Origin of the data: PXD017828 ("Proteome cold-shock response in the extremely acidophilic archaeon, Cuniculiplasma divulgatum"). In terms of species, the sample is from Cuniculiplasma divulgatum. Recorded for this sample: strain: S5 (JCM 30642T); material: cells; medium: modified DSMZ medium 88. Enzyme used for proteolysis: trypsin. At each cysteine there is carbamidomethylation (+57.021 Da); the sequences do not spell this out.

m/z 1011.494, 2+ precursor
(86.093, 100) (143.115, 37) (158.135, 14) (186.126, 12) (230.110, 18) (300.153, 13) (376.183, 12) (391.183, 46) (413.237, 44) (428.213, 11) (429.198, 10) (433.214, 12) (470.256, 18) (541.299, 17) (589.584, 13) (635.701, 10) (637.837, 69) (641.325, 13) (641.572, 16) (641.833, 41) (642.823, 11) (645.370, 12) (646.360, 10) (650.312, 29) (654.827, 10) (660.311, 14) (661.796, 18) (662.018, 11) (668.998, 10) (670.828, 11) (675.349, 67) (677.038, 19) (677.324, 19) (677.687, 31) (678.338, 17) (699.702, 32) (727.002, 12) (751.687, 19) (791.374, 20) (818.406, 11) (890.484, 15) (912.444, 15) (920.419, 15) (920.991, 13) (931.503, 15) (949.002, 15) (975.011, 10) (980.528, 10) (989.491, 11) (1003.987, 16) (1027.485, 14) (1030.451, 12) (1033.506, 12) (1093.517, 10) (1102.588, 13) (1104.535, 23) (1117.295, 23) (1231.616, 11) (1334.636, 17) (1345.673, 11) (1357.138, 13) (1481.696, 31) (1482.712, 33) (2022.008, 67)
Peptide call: AGADIIFTEALENPEEFR 90%
Modified residues: none | Chemical formula: C90H136N22O31 | Bond coverage: 8 of 17 | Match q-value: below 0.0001 | Observed mass: 2020.973 Da
Fragment matches: y5 at 677.324; y6 at 791.374; y7 at 920.419; y8 at 1033.506; y9 at 1104.535; y11 at 1334.636; y12 at 1481.696; b5 at 428.213; b6 at 541.299; b10 at 989.491; b11 at 1102.588; b12 at 1231.616; b13 at 1345.673; y3-H2O at 433.214; y5-NH3 at 660.311; y12 M+1 at 1482.712